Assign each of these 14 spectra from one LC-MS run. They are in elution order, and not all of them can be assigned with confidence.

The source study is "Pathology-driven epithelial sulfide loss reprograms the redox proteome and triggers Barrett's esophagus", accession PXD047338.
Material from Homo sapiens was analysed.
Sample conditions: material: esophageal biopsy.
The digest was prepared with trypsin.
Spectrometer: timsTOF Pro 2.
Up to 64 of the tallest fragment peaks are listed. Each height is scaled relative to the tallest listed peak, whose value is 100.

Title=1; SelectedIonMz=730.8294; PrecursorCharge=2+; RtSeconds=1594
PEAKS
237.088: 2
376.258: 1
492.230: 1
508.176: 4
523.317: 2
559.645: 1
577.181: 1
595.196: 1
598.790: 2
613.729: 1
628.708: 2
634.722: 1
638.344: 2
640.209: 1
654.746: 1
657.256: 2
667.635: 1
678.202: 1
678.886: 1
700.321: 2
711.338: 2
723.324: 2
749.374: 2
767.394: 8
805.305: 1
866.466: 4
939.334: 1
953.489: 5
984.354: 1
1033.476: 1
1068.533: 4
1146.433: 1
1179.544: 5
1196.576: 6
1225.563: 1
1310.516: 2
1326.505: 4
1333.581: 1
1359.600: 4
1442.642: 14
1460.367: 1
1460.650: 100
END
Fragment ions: 376.26 -> y3+ +KTK; 523.32 -> y4+ +F; 638.34 -> y5+ +D; 767.39 -> y6+ +E; 866.47 -> y7+ +V; 953.49 -> y8+ +S; 1068.53 -> y9+ +D; 1196.58 -> y10+ +Q; 598.79 -> y10++; 1359.60 -> y11+ +M[Dioxidation]; 508.18 -> b4+; 595.20 -> b5+ +S; 749.37 -> y6-H2O+; 1179.54 -> y10-NH3+; 577.18 -> b5-H2O+; 805.31 -> b7-H2O+; 237.09 -> a2+; 1460.65 -> p+
ID: TM[Dioxidation]QDSVEDFKTK [good]
Chemical formula: C60H97N15O25S | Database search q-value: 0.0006 | Protein's organism: Homo sapiens | Order not fixed by the main ion series: K10-K12

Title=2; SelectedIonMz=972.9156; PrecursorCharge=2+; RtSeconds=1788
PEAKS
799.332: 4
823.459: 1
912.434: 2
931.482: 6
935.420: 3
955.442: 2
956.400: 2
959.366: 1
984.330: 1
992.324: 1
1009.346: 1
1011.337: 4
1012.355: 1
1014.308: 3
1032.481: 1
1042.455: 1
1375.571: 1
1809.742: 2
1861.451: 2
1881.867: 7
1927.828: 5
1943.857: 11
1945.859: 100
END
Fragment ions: 799.33 -> y6+; 912.43 -> y7+ +I
ID: AAQTAEDAM[Oxidation]QIMEQM[Dioxidation]TK [speculative]; AAQTAEDAM[Oxidation]QIM[Dioxidation]EQMTK [speculative]
Too few site-determining ions to place the modification firmly.

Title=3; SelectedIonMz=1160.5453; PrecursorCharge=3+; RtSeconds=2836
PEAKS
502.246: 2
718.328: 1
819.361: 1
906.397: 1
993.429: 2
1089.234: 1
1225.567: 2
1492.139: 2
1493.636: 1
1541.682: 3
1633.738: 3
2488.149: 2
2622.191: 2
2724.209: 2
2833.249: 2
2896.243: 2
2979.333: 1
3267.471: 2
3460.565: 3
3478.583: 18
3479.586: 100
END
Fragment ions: 502.25 -> y4+; 718.33 -> y6+ +SE; 819.36 -> y7+ +T; 906.40 -> y8+ +S; 993.43 -> y9+ +S; 2724.21 -> y27+; 2896.24 -> y29+ +GD; 1492.14 -> y30++ +S; 1541.68 -> y31++ +V; 1633.74 -> y33++ +AL; 3479.59 -> p+
ID: NVALVSGDTEN[Deamidated]AKGQGEQGSTGGTNISSTSEPKEE [speculative]; NVALVSGDTENAKGQGEQGSTGGTN[Deamidated]ISSTSEPKEE [speculative]; NVALVSGDTENAKGQGEQ[Deamidated]GSTGGTNISSTSEPKEE [speculative]; NVALVSGDTENAKGQ[Deamidated]GEQGSTGGTNISSTSEPKEE [speculative]
Too few site-determining ions to place the modification firmly.

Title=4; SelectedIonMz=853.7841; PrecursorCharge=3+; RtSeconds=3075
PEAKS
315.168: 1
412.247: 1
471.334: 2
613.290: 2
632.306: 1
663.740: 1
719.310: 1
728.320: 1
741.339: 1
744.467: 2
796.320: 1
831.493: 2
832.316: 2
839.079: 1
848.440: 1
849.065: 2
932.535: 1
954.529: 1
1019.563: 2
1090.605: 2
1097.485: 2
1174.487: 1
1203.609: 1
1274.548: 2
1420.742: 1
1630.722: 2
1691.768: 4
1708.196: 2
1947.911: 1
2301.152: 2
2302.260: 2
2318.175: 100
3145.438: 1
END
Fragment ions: 471.33 -> y4+; 744.47 -> y7+ +ATT; 831.49 -> y8+ +S; 932.54 -> y9+ +T; 1019.56 -> y10+ +S; 1090.61 -> y11+ +A
ID: LQPGGSLNANTSNTIASTSATTPVKK selected as M+1 [speculative]; LQPGGSLNAN[Deamidated]TSNTIASTSATTPVKK [speculative]; LQPGGSLN[Deamidated]ANTSNTIASTSATTPVKK [speculative]; LQPGGSLNANTSN[Deamidated]TIASTSATTPVKK [speculative]

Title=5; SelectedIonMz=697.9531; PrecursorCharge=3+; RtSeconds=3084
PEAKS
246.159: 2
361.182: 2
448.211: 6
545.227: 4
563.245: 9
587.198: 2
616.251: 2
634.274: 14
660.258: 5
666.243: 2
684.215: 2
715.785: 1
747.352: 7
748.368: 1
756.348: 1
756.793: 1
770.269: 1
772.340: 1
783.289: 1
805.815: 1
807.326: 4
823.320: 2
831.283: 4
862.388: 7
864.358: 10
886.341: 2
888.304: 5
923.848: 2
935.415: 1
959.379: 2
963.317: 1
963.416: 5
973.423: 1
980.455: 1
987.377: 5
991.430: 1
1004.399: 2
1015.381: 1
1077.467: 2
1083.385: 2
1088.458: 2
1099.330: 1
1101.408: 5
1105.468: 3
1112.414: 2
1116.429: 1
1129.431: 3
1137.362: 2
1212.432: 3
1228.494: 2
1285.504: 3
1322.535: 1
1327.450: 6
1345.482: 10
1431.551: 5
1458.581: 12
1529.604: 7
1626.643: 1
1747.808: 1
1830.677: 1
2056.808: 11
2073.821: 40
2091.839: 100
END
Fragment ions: 246.16 -> y2+ +AR; 361.18 -> y3+ +D; 448.21 -> y4+ +S; 563.25 -> y5+ +D; 634.27 -> y6+ +A; 747.35 -> y7+ +L; 862.39 -> y8+ +D; 1015.38 -> y9+ +E[Cation:Al]; 1129.43 -> y10+ +N; 1228.49 -> y11+ +V; 1285.50 -> y12+ +G; 545.23 -> b5+; 660.26 -> b6+ +D; 807.33 -> b7+ +F; 864.36 -> b8+ +G; 963.42 -> b9+ +V; 1077.47 -> b10+ +N; 1345.48 -> b12+ +E[Cation:Al]D; 1458.58 -> b13+ +L; 1529.60 -> b14+ +A; 923.85 -> b17++ +DSD; 959.38 -> b18++ +A; 1112.41 -> y10-NH3+; 1212.43 -> b11-H2O+; 756.79 -> b14-NH3++; 1626.64 -> b15-H2O+; 935.42 -> a9+; 2091.84 -> p+
ID: GDRSEDFGVNEDLADSDAR, carrying an aluminium ion in place of three protons (+23.958 Da) at an undetermined site [good]
Protein's organism: Homo sapiens

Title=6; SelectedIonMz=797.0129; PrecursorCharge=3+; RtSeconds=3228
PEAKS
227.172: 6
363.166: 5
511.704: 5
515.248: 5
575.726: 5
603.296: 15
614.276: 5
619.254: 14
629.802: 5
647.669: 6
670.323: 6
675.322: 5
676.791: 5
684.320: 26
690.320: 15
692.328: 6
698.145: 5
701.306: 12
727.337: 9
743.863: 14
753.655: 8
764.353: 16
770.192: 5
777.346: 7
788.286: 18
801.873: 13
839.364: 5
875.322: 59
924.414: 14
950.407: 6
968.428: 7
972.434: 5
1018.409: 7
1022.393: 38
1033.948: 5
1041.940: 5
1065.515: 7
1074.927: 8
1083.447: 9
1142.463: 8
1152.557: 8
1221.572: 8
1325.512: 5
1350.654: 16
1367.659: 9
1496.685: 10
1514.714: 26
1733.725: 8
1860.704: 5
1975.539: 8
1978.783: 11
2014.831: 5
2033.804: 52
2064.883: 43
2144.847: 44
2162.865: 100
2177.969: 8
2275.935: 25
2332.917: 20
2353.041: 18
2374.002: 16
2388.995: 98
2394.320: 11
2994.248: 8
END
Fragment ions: 788.29 -> y7+; 875.32 -> y8+ +S; 1022.39 -> y9+ +F; 511.70 -> y9++; 575.73 -> y10++ +Q; 619.25 -> y11++ +S; 2033.80 -> y19+; 2162.87 -> y20+ +E; 2275.94 -> y21+ +L; 227.17 -> b2+ +LL; 1065.52 -> b10+; 1152.56 -> b11+ +S; 1367.66 -> b13+ +SQ; 684.32 -> b13++; 1514.71 -> b14+ +F; 603.30 -> y6-H3PO4+; 690.32 -> y7-H3PO4+; 777.35 -> y8-H3PO4+; 924.41 -> y9-H3PO4+; 968.43 -> y19-H3PO4++; 2064.88 -> y20-H3PO4+; 2144.85 -> y20-H2O+; 2177.97 -> y21-H3PO4+; 1221.57 -> b12-H2O+; 675.32 -> b13-H2O++; 1496.69 -> b14-H2O+; 764.35 -> p-H3PO4+++; 363.17 -> int SQF
ID: LLEGEDAHLSSSQFSSGS[Phospho]QSSR [speculative]; LLEGEDAHLSSSQFSSGSQS[Phospho]SR [speculative]; LLEGEDAHLSSSQFSSGSQSS[Phospho]R [speculative]; LLEGEDAHLSSSQFSS[Phospho]GSQSSR [speculative]
Too few site-determining ions to place the modification firmly.
Protein's organism: Homo sapiens

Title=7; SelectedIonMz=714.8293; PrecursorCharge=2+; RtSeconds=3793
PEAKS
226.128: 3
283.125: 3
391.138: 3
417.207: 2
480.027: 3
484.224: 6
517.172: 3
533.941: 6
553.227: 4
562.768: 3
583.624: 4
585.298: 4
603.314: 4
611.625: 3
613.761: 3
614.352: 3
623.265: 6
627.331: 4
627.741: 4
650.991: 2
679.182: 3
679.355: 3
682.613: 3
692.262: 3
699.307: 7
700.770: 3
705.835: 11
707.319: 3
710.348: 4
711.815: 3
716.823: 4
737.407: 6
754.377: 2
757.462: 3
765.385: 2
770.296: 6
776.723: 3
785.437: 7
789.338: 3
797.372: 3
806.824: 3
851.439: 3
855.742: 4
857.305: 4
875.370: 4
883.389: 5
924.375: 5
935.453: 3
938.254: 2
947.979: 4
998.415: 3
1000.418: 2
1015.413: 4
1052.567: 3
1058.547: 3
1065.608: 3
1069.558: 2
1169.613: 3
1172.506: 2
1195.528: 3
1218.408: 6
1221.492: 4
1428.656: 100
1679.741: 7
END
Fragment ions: none
ID: no confident match

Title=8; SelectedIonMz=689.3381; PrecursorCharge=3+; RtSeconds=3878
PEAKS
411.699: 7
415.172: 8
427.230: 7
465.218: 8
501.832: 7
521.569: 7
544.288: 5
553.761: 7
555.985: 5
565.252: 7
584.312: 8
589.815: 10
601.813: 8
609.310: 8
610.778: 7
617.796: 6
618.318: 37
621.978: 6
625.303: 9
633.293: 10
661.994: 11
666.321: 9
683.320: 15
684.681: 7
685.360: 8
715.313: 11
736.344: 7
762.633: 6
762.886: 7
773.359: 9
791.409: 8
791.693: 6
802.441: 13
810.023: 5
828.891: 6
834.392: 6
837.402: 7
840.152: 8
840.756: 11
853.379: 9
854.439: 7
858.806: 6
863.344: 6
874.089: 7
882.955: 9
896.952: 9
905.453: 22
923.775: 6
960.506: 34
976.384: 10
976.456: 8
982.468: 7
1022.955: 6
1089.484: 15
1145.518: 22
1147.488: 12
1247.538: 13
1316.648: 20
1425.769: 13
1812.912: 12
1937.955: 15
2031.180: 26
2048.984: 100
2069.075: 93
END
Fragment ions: 618.32 -> y6+; 802.44 -> y8+ +LA; 960.51 -> y10+ +GT; 905.45 -> y17++; 1937.96 -> y18+ +Q; 553.76 -> b9++; 601.81 -> y12-H2O++; 1316.65 -> y13-H2O+; 896.95 -> y17-NH3++; 715.31 -> b6-NH3+; 976.38 -> b8-NH3+; 1089.48 -> b9-NH3+; 1145.52 -> b10-H2O+; 1247.54 -> b11-NH3+; 837.40 -> b16-H2O++
ID: QQGFDRNM[Oxidation]LGTLAGAN[Deamidated]SLR [fair]

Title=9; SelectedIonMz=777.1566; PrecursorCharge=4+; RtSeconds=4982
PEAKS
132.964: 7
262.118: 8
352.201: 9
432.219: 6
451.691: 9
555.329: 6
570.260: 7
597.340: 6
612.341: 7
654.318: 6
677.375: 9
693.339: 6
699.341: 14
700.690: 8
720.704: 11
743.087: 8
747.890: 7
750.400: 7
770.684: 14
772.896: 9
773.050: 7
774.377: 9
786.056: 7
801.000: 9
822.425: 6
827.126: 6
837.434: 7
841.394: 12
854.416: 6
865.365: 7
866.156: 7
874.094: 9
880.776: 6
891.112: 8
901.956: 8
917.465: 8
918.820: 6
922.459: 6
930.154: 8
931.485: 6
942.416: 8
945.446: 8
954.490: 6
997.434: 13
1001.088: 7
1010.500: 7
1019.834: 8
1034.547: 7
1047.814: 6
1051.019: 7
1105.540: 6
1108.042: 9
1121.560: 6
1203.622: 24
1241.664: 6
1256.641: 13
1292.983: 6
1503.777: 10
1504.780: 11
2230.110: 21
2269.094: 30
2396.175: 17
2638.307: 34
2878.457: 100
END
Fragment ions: 931.49 -> y8+; 1105.54 -> y19++; 2396.18 -> y21+ +SV; 917.47 -> y24+++ +LQI; 2878.46 -> y25+ +Q; 1503.78 -> y26++ +Q; 597.34 -> b5+; 772.90 -> p-NH3++++
ID: VQQLQISVDQHGDNLKNTK[Formyl]SEIAELNR [speculative]; VQQLQISVDQHGDNLK[Formyl]NTKSEIAELNR [speculative]
Too few site-determining ions to place the modification firmly.

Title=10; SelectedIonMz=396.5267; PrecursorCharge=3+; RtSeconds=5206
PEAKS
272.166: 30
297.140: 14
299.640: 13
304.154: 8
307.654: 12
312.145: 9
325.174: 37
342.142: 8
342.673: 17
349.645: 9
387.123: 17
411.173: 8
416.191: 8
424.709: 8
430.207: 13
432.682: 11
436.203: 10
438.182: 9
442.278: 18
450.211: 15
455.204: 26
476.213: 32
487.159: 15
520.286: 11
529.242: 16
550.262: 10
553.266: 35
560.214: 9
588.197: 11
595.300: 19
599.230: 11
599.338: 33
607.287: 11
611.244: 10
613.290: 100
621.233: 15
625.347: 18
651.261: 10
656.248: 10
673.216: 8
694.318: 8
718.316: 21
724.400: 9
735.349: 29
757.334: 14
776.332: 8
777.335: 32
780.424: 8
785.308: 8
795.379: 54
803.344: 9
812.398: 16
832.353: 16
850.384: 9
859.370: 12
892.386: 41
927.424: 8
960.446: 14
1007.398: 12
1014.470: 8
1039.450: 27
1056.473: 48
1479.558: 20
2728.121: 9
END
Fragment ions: none
ID: no peptide assigned

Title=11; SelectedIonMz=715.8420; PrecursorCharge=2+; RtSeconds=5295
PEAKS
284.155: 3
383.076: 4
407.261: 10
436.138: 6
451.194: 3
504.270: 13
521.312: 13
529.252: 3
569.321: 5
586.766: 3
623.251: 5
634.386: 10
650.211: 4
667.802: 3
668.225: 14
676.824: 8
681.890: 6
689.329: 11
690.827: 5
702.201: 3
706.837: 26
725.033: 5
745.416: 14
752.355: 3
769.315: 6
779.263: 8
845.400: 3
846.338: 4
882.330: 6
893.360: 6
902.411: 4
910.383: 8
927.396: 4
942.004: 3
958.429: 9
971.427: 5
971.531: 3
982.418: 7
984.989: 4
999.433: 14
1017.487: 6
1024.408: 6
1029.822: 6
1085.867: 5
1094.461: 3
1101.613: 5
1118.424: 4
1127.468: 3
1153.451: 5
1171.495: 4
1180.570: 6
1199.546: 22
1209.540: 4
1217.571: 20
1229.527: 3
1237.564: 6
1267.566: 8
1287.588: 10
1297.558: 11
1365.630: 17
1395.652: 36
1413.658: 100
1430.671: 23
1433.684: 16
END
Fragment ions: 407.26 -> y3+ +FLK; 521.31 -> y4+ +N; 634.39 -> y5+ +I; 902.41 -> y7+ +D[Cation:Al]E; 529.25 -> b5+; 910.38 -> b8+ +D[Cation:Al]EI; 1024.41 -> b9+ +N; 1171.50 -> b10+ +F; 504.27 -> y4-NH3+; 745.42 -> y6-H2O+; 999.43 -> y8-NH3+; 1199.55 -> y10-NH3+; 779.26 -> b7-H2O+; 893.36 -> b8-NH3+; 1153.45 -> b10-H2O+; 1267.57 -> b11-NH3+; 706.84 -> p-H2O++; 1430.67 -> p+; 383.08 -> int ND[Cation:Al]E
ID: VDSLNDEINFLK plus an aluminium ion in place of three protons (+23.958 Da), site not determined [tentative]

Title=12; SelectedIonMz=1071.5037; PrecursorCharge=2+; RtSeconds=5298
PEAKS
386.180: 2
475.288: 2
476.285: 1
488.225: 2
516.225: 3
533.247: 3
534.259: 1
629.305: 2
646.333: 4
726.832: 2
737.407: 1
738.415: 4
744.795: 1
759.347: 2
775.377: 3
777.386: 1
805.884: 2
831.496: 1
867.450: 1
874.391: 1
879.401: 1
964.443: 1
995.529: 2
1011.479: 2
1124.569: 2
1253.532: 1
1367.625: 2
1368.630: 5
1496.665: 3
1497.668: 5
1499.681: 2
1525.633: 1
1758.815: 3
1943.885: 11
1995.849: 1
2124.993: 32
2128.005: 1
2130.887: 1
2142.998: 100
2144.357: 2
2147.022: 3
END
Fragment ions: 475.29 -> y4+; 737.41 -> y6+ +YV; 1367.63 -> y11+; 1496.67 -> y12+ +E; 386.18 -> b3+ +QAW; 533.25 -> b4+ +F; 646.33 -> b5+ +I; 775.38 -> b6+ +E; 516.23 -> b4-NH3+; 629.31 -> b5-NH3+
ID: QAWFIEN[Deamidated]EEQEYVQTVK [tentative]; QAWFIENEEQ[Deamidated]EYVQTVK [speculative]
Too few site-determining ions to place the modification firmly.

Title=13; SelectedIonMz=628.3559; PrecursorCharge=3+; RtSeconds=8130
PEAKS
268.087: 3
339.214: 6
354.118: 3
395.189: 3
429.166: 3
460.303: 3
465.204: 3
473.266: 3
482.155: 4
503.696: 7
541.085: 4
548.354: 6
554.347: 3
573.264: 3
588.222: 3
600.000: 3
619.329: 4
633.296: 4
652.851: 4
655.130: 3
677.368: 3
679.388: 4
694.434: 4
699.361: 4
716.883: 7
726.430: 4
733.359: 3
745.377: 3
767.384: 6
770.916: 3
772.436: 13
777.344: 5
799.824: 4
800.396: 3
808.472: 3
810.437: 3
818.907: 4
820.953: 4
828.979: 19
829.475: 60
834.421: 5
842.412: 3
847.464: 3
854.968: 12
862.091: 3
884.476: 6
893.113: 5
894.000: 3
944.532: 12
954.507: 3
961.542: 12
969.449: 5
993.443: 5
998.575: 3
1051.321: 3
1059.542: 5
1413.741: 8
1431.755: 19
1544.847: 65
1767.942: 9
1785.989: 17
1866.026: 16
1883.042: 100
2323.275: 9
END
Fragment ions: 961.54 -> y8+; 772.44 -> y13++; 828.98 -> y14++ +L; 944.53 -> y8-NH3+; 1413.74 -> y12-NH3+; 677.37 -> b6-NH3+; 829.48 -> y14++ M+1
ID: PQLLQNINGIIEAFRR selected as M+1 [speculative]; PQLLQNIN[Deamidated]GIIEAFRR [speculative]

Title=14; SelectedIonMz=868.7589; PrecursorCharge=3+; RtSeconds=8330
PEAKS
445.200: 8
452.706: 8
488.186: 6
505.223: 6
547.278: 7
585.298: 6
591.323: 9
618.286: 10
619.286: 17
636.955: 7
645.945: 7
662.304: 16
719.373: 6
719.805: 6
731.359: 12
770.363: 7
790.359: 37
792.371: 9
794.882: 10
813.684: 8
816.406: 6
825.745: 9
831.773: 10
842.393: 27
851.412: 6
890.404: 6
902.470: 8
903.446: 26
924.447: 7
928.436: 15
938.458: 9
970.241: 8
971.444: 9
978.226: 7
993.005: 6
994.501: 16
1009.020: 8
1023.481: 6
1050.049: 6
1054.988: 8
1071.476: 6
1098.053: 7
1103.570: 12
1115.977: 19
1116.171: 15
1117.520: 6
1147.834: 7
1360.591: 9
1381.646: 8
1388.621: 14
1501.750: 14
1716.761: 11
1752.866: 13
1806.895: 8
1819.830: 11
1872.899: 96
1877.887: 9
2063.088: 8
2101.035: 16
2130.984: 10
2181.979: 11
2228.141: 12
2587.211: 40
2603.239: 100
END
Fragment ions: 547.28 -> y5+; 662.30 -> y6+ +D; 790.36 -> y7+ +Q; 903.45 -> y8+ +L; 1103.57 -> y10+ +SL; 2228.14 -> y20+; 618.29 -> b5+; 731.36 -> b6+ +I; 1388.62 -> b12+; 928.44 -> y17-H2O++; 488.19 -> b4-NH3+; 770.36 -> b7-H2O+
ID: NDFQLIGIQDGYLSLLQDSGEVR and an aluminium ion in place of three protons (+23.958 Da), position not fixed by the fragments [tentative]